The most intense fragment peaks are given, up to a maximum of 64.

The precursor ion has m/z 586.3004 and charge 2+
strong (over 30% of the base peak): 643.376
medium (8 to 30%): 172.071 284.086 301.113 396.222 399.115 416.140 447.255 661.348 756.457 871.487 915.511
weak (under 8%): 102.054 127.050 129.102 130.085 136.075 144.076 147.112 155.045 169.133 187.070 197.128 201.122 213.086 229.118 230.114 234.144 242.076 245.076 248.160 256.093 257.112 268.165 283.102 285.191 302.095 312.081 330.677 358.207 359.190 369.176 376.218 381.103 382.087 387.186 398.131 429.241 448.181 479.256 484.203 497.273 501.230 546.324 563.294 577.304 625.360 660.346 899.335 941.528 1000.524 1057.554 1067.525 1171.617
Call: NGEDIPVAQTK
Reliability: 99%
Mods: none | Elemental formula: C49H82N14O19 | Precursor mass error: -1.6 ppm | Matched intensity: 76% | Bond coverage: 10 of 10 | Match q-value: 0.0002 | Precursor neutral mass: 1170.586 Da
Labelled peaks: 102.054 is imm(E); 129.102 is y1-H2O+; 130.085 is y1-NH3+; 144.076 is a2+; 147.112 is y1+; 155.045 is b2-NH3+; 169.133 is PV-CO internal; 172.071 is b2+; 187.070 is GE internal; 197.128 is PV internal; 201.122 is DI-CO internal; 229.118 is DI internal; 230.114 is QT internal; 245.076 is ED internal; 248.160 is y2+; 268.165 is PVA internal; 283.102 is b3-H2O+; 284.086 is b3-NH3+; 301.113 is b3+; 302.095 is GED internal; 358.207 is y3-H2O+; 359.190 is y3-NH3+; 376.218 is y3+; 396.222 is PVAQ internal; 398.131 is b4-H2O+; 399.115 is b4-NH3+; 416.140 is b4+; 429.241 is y4-H2O+; 447.255 is y4+; 497.273 is PVAQT internal; 546.324 is y5+; 625.360 is y6-H2O+; 643.376 is y6+; 756.457 is y7+; 871.487 is y8+; 1000.524 is y9+; 1057.554 is y10+

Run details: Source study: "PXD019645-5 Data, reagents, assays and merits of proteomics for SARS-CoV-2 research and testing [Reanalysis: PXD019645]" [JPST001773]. Proteins were proteolysed with trypsin. Source instrument: Orbitrap Fusion Lumos.